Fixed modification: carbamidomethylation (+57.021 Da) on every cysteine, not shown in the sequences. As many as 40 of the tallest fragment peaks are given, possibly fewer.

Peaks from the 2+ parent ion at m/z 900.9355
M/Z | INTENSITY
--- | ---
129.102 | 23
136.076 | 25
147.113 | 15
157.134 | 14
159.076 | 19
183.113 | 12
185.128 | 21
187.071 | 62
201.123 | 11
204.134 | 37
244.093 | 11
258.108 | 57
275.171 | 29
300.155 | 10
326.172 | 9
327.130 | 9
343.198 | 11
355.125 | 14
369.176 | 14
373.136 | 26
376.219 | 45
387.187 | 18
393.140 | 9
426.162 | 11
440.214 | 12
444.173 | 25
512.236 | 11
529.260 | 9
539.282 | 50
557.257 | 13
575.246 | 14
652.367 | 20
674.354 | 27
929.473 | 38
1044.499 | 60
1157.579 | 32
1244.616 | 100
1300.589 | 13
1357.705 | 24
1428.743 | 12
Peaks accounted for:
129.102	y1-H2O
136.076	immonium Y
147.113	y1
157.134	AL-CO internal
159.076	a2
183.113	LS-H2O internal
185.128	AL internal
187.071	b2
201.123	LS internal
204.134	y2
258.108	b3
275.171	y3
300.155	DAL internal
355.125	b4-H2O
373.136	b4
376.219	y4
387.187	DALS internal
393.140	DGGY internal
426.162	b5-H2O
444.173	b5
529.260	a6
539.282	y5
557.257	b6
652.367	y6
929.473	y9
1044.499	y10
1157.579	y11
1244.616	y12
1357.705	y13
1428.743	y14
Sequences that fit:
* GEADALSLDGGYIYTAGK	firm
Mods: none | Formula: C79H121N19O29 | Precursor mass error: -0.7 ppm | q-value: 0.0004 | Order not shown by the fragments: G1-E2, G10-Y12

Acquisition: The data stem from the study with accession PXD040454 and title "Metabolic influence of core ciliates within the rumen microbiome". The origin of the sample is Capra hircus. Conditions of this sample: material: rumen fluid. The protease here was trypsin. The instrument in this experiment was Q Exactive HF.